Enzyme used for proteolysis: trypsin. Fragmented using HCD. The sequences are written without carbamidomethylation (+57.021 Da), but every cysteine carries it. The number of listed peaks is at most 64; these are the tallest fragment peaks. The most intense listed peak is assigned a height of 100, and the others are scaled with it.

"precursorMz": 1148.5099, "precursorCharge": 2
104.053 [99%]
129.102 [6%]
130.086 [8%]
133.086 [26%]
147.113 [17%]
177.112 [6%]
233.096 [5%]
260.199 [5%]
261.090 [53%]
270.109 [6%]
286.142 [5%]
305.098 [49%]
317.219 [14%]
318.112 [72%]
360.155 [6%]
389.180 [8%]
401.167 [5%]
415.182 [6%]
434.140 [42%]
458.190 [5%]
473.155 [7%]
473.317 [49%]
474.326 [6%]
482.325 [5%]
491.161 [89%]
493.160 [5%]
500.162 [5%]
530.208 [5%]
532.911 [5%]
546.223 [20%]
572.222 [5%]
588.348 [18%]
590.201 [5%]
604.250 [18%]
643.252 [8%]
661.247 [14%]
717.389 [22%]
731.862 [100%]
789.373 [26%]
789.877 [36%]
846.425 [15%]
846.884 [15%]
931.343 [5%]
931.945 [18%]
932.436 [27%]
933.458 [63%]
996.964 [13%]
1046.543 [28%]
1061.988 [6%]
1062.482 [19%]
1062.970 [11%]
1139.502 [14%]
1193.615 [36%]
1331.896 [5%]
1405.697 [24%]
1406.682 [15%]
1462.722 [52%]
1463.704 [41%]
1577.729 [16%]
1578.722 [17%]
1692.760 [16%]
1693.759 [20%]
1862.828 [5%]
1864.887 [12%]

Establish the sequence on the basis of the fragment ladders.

Given a precursor m/z of 1148.5099 and a charge of 2+, the neutral mass equals 2295.005 Da.

Reading from the C-terminal end, the y series starts at water plus a proton (19.018):
y1 147.113: +128.095 = K
y2 260.199: +113.086 = L/I
y3 317.219: +57.020 = G
y4 473.317: +156.098 = R
y5 588.348: +115.031 = D
y6 717.389: +129.041 = E
y7 846.425: +129.036 = E
y8 933.458: +87.033 = S
y9 1046.543: +113.085 = L/I
y10 1193.615: +147.072 = F
y12 1405.697: +212.082 = possibly D + P (order not shown)
y13 1462.722: +57.025 = G
y14 1577.729: +115.007 = D
y15 1692.760: +115.031 = D
Beyond the last y ion, up to the whole peptide (MH+): 603.25 = a stretch of undetermined residues

The b-ion series, read from the N-terminus, with a start of 1.007 (one proton):
b 305.098: +304.091 = a stretch of undetermined residues
b 434.140: +129.042 = E
b 491.161: +57.021 = G
b 604.250: +113.089 = L/I

Partial sequence: <304.091>EGLDDG<212.082>FLSEEDRGLK. I and L are not distinguished.

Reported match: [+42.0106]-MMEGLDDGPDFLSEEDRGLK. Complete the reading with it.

304.091 = [+42.0106]-MM (calculated 304.092)
212.082 = PD (calculated 212.080)
Calculated mass 2295.004 Da; observed 2295.005 Da.

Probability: 0.99
Fragment ions:
- 147.113: y1
- 260.199: y2
- 317.219: y3
- 473.317: y4
- 588.348: y5
- 717.389: y6
- 846.425: y7
- 933.458: y8
- 1046.543: y9
- 1193.615: y10
- 1405.697: y12
- 1462.722: y13
- 731.862: y13++
- 1577.729: y14
- 789.373: y14++
- 1692.760: y15
- 846.884: y15++
- 931.945: y17++
- 1061.988: y19++
- 305.098: b2
- 434.140: b3
- 491.161: b4
- 604.250: b5
- 129.102: y1-H2O
- 130.086: y1-NH3
- 473.155: b4-H2O
- 1139.502: prec-H2O++
- 233.096: internal ME-CO
- 261.090: internal ME
- 270.109: internal DGP
- 286.142: internal GLD
- 318.112: internal MEG
- 360.155: internal PDF
- 401.167: internal GLDD
- 415.182: internal EGLD
- 104.053: imm. M
- 789.877: y14++ 13C
- 1578.722: y14 13C
- 1693.759: y15 13C